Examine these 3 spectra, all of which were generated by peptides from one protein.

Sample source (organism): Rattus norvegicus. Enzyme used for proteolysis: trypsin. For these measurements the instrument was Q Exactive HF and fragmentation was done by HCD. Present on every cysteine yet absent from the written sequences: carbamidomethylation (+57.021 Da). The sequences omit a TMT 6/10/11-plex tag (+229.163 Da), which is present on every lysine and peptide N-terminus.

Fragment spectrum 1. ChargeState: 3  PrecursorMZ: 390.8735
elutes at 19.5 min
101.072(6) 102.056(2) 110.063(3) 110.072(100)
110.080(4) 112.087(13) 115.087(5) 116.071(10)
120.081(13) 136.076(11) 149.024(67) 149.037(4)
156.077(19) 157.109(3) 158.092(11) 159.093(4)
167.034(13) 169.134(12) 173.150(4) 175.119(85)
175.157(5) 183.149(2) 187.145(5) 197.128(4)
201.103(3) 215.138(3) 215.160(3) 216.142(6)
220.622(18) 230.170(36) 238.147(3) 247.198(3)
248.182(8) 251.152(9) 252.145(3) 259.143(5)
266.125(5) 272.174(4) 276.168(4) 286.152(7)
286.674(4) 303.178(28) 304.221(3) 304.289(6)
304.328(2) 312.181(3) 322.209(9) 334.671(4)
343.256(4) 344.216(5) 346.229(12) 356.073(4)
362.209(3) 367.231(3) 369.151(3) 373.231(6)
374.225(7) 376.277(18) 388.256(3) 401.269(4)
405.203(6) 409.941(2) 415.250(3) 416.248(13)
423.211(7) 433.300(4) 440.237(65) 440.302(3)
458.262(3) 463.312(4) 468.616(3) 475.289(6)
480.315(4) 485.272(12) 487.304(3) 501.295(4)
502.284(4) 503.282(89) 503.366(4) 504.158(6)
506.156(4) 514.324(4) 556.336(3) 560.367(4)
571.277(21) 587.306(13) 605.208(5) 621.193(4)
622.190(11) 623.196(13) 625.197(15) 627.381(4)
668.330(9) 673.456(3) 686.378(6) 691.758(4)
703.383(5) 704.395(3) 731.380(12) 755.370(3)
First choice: WSPMHQR (confidence 0.99)
Interpreted peaks: 110.072 (imm(H)); 503.282 (b(2)); 175.119 (y(1)); 440.237 (y(3)); 230.170 (cleaved tag); 303.178 (y(2)); 571.277 (y(4)); 220.622 (y(3)^2); 112.087 (imm(R-NH3)); 416.248 (b(1)); 731.380 (b(4)); 485.272 (b(2)-H2O); 158.092 (y(1)-NH3); 668.330 (y(5)); 423.211 (y(3)-NH3); 286.152 (y(2)-NH3); 101.072 (imm(Q)); 475.289 (a(2)); 703.383 (a(4)); 266.125 (internal HQ); 159.093 (imm(W)); 334.671 (y(5)^2); 388.256 (a(1)); 755.370 (y(6)); 157.109 (y(1)-H2O)

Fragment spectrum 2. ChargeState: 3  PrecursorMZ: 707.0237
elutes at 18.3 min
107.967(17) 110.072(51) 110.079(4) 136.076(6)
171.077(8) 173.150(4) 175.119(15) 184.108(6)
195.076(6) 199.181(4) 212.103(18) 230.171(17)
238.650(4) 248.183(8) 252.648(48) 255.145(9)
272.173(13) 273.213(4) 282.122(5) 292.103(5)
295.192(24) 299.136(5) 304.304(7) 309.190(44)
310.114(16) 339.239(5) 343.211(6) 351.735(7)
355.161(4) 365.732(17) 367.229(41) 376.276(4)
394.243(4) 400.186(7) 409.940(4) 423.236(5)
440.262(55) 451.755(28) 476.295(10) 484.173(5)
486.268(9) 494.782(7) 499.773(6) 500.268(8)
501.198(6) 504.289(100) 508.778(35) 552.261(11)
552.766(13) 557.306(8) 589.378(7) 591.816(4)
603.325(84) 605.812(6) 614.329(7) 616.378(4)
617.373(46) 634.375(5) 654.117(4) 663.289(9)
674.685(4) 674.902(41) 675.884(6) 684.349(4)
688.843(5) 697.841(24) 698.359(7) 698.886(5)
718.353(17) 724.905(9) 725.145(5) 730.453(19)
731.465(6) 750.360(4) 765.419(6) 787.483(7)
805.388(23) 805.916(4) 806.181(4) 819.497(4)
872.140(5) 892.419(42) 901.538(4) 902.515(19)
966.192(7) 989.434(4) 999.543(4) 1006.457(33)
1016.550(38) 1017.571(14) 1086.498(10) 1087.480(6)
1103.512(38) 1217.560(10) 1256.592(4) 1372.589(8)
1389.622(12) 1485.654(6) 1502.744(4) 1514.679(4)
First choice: HHIIGDNPNSSDYPAPR (confidence 0.99)
Interpreted peaks: 504.289 (b(2)); 603.325 (y(5)); 440.262 (y(4)); 110.072 (imm(H)); 252.648 (b(2)^2); 617.373 (b(3)); 309.190 (b(3)^2); 892.419 (y(8)); 367.229 (b(1)); 1103.512 (y(10)); 1016.550 (b(7)); 508.778 (b(7)^2); 1006.457 (y(9)); 451.755 (b(6)^2); 805.388 (y(7)); 730.453 (b(4)); 902.515 (b(6)); 212.103 (internal NP); 365.732 (b(4)^2); 230.171 (cleaved tag); 718.353 (y(6)); 175.119 (y(1)); 552.766 (y(10)^2 iso1); 272.173 (y(2)); 1389.622 (y(13)); 552.261 (y(10)^2); 1086.498 (y(10)-NH3); 476.295 (a(2)); 1217.560 (y(11)); 255.145 (y(2)-NH3); 500.268 (b(7)-NH3^2); 557.306 (b(8)^2); 1372.589 (y(13)-NH3); 400.186 (internal IGDN); 614.329 (b(9)^2); 589.378 (a(3)); 787.483 (b(5)); 184.108 (internal NP-CO); 501.198 (internal PNSSD); 499.773 (b(7)-H2O^2); 605.812 (b(9)-NH3^2); 1485.654 (y(14)-NH3); 343.211 (y(3)); 136.076 (imm(Y)); 339.239 (a(1)); 299.136 (internal PNS); 423.236 (y(4)-NH3); 394.243 (b(5)^2); 989.434 (y(9)-NH3); 750.360 (b(12)-NH3^2)

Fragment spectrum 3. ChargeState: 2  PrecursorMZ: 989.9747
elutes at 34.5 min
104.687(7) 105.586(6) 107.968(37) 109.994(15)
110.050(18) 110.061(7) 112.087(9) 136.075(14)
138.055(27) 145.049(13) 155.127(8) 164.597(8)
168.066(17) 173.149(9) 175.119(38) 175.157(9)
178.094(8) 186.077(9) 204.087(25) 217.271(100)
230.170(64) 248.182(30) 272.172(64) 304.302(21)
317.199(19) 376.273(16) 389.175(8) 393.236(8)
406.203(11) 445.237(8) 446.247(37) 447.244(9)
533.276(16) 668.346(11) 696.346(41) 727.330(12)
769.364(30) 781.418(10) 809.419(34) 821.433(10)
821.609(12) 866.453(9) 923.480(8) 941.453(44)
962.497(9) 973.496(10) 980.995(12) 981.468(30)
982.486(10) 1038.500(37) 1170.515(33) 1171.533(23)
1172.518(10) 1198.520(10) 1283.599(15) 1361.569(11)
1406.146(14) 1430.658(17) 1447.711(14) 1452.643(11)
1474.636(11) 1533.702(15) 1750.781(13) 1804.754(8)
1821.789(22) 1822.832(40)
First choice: SESYIGGDCYIVSGSR (confidence 0.99)
Interpreted peaks: 230.170 (cleaved tag); 941.453 (y(8)); 696.346 (b(4)); 175.119 (y(1)); 446.247 (b(2)); 1038.500 (b(8)); 809.419 (b(5)); 1170.515 (y(11)); 981.468 (precursor-NH3^2); 317.199 (b(1)); 533.276 (b(3)); 1283.599 (y(12)); 1533.702 (y(14)); 136.075 (imm(Y)); 1361.569 (b(10)); 406.203 (y(4)); 668.346 (a(4)); 781.418 (y(7)); 1198.520 (b(9)); 112.087 (imm(R-NH3)); 866.453 (b(6)); 923.480 (b(7)); 389.175 (y(4)-NH3)

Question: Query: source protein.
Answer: Neurobeachin (Nbea, A0A8I6AP41).